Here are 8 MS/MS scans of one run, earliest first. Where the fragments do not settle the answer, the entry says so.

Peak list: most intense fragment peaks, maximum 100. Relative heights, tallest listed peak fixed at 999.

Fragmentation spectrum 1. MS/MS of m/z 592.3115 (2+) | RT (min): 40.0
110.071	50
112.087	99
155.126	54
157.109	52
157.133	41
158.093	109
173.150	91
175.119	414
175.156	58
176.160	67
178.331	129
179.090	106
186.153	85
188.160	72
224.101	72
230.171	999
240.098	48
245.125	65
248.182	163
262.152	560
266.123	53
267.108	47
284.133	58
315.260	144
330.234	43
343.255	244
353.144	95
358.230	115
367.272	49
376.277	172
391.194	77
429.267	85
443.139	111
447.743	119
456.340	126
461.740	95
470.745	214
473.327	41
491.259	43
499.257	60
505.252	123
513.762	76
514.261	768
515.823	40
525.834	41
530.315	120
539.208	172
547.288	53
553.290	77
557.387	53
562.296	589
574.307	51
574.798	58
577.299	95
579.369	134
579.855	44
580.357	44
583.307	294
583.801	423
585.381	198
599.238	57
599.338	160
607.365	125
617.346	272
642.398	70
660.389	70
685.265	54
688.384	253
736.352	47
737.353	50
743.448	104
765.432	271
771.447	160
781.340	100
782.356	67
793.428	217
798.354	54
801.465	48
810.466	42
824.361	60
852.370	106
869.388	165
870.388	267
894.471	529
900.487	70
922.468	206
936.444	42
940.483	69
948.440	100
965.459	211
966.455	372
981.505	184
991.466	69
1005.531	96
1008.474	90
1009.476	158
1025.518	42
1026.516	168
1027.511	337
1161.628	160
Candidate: (tmt)-LLEGEESR + a sodium ion in place of a proton (+21.982 Da) (site open)
Confidence: 0.90
Also possible: -
Assignments:
| m/z | ion |
|---|---|
| 112.087 | imm(R-17) |
| 157.109 | y1-18 |
| 158.093 | y1-17 |
| 175.119 | y1 |
| 230.171 | whole tag |
| 245.125 | y2-17 |
| 262.152 | y2 |
| 315.260 | a1 |
| 343.255 | b1 |
| 391.194 | y3 |
| 456.340 | b2 |
| 557.387 | a3 |
| 583.307 | precursor-18^2 |
| 583.801 | precursor-17^2 |
| 585.381 | b3 |
| 599.238 | y5 |
| 642.398 | b4 |
| 765.432 | a5 |
| 793.428 | b5 |
| 894.471 | a6 |
| 922.468 | b6 |

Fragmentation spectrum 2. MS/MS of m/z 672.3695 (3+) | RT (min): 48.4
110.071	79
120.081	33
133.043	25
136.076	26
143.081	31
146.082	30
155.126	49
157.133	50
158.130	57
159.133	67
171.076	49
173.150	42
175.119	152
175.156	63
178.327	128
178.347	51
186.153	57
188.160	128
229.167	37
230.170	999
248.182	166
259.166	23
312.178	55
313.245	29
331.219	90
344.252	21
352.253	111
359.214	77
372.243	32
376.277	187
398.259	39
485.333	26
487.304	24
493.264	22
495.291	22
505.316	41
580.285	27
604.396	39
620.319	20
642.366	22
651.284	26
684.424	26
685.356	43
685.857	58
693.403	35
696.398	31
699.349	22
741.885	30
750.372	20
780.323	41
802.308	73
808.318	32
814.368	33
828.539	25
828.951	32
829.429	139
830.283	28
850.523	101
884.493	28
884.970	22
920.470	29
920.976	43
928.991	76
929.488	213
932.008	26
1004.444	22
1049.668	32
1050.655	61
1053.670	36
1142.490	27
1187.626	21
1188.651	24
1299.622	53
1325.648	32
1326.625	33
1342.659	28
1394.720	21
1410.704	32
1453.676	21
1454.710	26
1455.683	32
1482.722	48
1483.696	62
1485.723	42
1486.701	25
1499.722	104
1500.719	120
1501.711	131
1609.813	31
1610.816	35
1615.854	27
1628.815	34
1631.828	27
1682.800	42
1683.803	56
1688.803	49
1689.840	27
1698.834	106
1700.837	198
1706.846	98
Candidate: (tmt)-EC(cam)C(cam)EK(tmt)PLLEK(tmt) with a sodium ion in place of a proton (+21.982 Da) (unlocalised)
Confidence: 0.40
Also possible: something unlisted (prob. 0.60)
Assignments:
| m/z | ion |
|---|---|
| 133.043 | imm(C(cam)) |
| 230.170 | whole tag |
| 331.219 | a1 |
| 359.214 | b1 |
| 376.277 | y1 |
| 487.304 | y2-18 |
| 505.316 | y2 |
| 651.284 | a3 |
| 699.349 | b7^2 |
| 802.308 | a4 |
| 828.539 | y5 |
| 828.951 | y9^2 |
| 830.283 | b4 |

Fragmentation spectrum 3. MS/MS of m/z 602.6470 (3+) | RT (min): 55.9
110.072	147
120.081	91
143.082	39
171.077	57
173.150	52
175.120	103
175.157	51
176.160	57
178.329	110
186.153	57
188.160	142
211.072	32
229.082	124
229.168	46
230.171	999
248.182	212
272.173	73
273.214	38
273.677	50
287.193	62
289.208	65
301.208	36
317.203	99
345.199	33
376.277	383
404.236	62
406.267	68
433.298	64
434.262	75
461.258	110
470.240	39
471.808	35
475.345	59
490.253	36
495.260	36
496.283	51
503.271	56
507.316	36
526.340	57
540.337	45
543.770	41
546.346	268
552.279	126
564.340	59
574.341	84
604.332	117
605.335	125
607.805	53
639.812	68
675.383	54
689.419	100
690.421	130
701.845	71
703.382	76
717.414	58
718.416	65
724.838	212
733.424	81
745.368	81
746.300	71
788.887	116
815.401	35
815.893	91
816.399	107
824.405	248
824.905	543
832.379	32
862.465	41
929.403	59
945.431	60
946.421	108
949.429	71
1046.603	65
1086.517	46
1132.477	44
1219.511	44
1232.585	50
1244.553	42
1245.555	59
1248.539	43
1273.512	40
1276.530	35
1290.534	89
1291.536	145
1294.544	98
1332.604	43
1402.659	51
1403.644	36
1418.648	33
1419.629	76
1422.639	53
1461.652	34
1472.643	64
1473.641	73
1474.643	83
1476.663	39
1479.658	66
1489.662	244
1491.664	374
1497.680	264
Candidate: no reliable match

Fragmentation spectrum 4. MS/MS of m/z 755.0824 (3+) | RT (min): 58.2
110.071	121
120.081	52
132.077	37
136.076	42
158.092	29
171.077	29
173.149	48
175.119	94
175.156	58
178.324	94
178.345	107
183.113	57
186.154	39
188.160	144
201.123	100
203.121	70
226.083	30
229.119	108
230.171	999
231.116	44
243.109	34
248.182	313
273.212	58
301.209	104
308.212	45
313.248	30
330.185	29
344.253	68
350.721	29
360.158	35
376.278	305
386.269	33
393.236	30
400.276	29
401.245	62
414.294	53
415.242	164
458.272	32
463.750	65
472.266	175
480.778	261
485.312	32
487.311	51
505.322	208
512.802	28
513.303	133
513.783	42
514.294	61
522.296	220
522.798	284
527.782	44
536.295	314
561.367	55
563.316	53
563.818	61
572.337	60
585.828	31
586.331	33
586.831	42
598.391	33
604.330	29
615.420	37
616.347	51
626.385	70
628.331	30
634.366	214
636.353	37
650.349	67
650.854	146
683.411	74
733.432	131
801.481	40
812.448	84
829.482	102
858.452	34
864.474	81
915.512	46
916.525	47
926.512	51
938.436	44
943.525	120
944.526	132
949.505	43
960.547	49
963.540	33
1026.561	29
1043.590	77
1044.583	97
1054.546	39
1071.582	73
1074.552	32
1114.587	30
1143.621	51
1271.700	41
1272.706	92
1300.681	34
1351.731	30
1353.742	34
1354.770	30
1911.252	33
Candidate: (tmt)-RGSIGENQVEVMVEEK(tmt) picked at isotope +1
Confidence: 0.99
Also possible: -
Bond coverage: 12 of 15
Assignments:
| m/z | ion |
|---|---|
| 230.171 | whole tag |
| 330.185 | int(VMV) |
| 350.721 | b5^2 |
| 360.158 | int(EVM) |
| 376.278 | y1 |
| 386.269 | b1 |
| 415.242 | b6^2 |
| 463.750 | b7-17^2 |
| 472.266 | b7^2 |
| 487.311 | y2-18 |
| 505.322 | y2 |
| 513.303 | b3-17 |
| 527.782 | b8-17^2 |
| 536.295 | b8^2 |
| 585.828 | b9^2 |
| 586.331 | b9^2+i |
| 586.831 | b9^2+2i |
| 616.347 | y3-18 |
| 626.385 | b4-17 |
| 634.366 | y3 |
| 650.349 | b10^2 |
| 650.854 | b10^2+i |
| 683.411 | b5-17 |
| 733.432 | y4 |
| 801.481 | a6 |
| 812.448 | b6-17 |
| 829.482 | b6 |
| 858.452 | y13-17^2 |
| 864.474 | y5 |
| 943.525 | b7 |
| 944.526 | b7+i |
| 963.540 | y6 |
| 1043.590 | a8 |
| 1054.546 | b8-17 |
| 1071.582 | b8 |

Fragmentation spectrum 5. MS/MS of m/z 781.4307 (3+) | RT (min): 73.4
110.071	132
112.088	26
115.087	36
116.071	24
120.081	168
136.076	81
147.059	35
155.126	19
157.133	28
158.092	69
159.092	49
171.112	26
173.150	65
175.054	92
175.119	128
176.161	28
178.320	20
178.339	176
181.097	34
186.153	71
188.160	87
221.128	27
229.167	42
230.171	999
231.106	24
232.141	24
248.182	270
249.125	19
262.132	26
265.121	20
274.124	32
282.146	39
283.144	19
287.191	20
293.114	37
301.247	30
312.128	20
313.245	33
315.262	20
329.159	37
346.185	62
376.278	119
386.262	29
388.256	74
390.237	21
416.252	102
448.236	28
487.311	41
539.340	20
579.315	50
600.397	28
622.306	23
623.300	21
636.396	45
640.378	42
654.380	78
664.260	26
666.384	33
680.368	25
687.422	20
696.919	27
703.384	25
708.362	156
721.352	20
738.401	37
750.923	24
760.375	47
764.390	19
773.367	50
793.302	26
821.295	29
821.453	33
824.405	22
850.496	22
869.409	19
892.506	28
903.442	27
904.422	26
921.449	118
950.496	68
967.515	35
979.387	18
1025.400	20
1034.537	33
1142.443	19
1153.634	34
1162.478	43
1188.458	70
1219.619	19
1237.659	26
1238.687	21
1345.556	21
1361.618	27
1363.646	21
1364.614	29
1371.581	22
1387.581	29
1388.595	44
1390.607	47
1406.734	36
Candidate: (tmt)-WYEIEK(tmt)IPTTFENGR picked at isotope +1
Confidence: 0.99
Also possible: -
Bond coverage: 12 of 14
Assignments:
| m/z | ion |
|---|---|
| 112.088 | imm(R-17) |
| 120.081 | imm(F) |
| 136.076 | imm(Y) |
| 158.092 | y1-17 |
| 159.092 | imm(W) |
| 175.119 | y1 |
| 230.171 | whole tag |
| 232.141 | y2 |
| 329.159 | y3-17 |
| 346.185 | y3 |
| 388.256 | a1 |
| 416.252 | b1 |
| 579.315 | b2 |
| 600.397 | int(IEK(tmt)) |
| 622.306 | y5 |
| 654.380 | b6^2 |
| 680.368 | a3 |
| 708.362 | b3 |
| 750.923 | b8-17^2 |
| 821.453 | b4 |
| 824.405 | y7 |
| 903.442 | y8-18 |
| 904.422 | y8-17 |
| 921.449 | y8 |
| 950.496 | b5 |
| 1034.537 | y9 |

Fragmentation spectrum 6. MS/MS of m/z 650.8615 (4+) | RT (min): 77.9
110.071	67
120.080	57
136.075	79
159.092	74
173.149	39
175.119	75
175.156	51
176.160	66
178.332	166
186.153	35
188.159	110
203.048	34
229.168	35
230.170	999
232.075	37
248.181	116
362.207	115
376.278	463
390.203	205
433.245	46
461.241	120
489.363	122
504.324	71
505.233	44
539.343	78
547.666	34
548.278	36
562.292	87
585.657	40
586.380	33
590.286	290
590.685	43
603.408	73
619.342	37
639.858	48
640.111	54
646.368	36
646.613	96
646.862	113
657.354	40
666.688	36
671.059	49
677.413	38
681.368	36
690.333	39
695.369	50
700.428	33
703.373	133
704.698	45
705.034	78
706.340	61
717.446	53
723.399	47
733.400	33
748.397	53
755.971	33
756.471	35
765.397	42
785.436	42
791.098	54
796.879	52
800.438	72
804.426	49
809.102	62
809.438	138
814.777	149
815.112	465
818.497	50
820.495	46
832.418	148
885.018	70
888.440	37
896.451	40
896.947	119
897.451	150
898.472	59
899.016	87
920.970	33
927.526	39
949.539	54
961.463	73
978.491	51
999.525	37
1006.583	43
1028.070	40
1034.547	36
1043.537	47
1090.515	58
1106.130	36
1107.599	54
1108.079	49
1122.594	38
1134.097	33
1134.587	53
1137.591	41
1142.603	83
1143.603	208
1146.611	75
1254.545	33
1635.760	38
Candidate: no reliable match

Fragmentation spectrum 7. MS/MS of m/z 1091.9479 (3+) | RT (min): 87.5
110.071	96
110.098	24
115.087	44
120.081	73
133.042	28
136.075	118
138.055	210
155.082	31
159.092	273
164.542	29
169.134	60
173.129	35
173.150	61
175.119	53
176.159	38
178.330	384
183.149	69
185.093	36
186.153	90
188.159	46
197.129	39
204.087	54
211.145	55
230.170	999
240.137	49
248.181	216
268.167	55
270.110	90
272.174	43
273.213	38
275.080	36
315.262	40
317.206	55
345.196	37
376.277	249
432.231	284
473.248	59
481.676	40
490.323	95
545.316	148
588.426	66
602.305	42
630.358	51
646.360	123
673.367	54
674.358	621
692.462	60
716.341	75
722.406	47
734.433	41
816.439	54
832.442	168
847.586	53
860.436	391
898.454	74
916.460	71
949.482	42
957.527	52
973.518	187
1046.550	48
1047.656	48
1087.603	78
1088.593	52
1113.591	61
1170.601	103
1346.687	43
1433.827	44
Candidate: (tmt)-SDLEWLRGIGWSPLGSLEAEK(tmt)NK(tmt) picked at isotope +1
Confidence: 0.99
Also possible: -
Bond coverage: 11 of 22
Assignments:
| m/z | ion |
|---|---|
| 159.092 | imm(W) |
| 230.170 | whole tag |
| 268.167 | int(PLG) |
| 317.206 | b1 |
| 376.277 | y1 |
| 432.231 | b2 |
| 490.323 | y2 |
| 545.316 | b3 |
| 646.360 | a4 |
| 674.358 | b4 |
| 832.442 | a5 |
| 847.586 | y3 |
| 860.436 | b5 |
| 973.518 | b6 |
| 1047.656 | y5 |
| 1113.591 | b18^2 |
| 1433.827 | y9 |

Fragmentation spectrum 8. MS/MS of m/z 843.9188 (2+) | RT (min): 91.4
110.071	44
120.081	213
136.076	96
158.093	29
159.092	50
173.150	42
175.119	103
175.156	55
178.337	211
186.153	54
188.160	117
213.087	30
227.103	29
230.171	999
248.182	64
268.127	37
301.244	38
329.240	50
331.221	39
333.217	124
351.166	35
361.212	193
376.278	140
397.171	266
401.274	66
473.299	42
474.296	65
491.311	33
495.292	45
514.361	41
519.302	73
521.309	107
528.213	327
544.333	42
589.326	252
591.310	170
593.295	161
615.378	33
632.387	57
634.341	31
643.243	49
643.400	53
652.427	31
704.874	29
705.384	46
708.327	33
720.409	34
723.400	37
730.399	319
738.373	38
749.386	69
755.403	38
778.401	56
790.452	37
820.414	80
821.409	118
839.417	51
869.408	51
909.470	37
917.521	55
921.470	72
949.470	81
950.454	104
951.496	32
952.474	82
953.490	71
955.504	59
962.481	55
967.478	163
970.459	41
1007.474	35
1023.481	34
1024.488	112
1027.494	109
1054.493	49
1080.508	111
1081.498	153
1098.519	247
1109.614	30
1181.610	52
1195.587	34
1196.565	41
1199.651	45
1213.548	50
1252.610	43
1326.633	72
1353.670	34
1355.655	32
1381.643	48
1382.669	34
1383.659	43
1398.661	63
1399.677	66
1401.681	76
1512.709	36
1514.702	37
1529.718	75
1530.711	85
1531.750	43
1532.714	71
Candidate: (tmt)-MLDQTLLDLNEM plus a sodium ion in place of a proton (+21.982 Da), site not determined
Confidence: 0.90
Also possible: -
Assignments:
| m/z | ion |
|---|---|
| 230.171 | whole tag |
| 333.217 | a1 |
| 361.212 | b1 |
| 474.296 | b2 |
| 528.213 | y4 |
| 589.326 | b3 |
| 643.243 | y5 |
| 869.408 | y7 |
| 970.459 | y8 |
| 1080.508 | y9-18 |
| 1081.498 | y9-17 |
| 1098.519 | y9 |
| 1213.548 | y10 |
| 1326.633 | y11 |

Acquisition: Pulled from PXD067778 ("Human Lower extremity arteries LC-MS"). The sample derives from Homo sapiens. The study screens proteins in lower extremity arteries from patients with type 2 diabetes and from non-diabetic controls to find therapeutic targets for diabetic vascular complications. Three diabetic and three control artery samples, obtained at amputation, were labelled with a 6-plex TMT and measured together in repeated injections. Sample conditions: material: lower extremity artery. Protease for the digest: trypsin. Fragment spectra were generated by HCD and measured on TripleTOF 5600.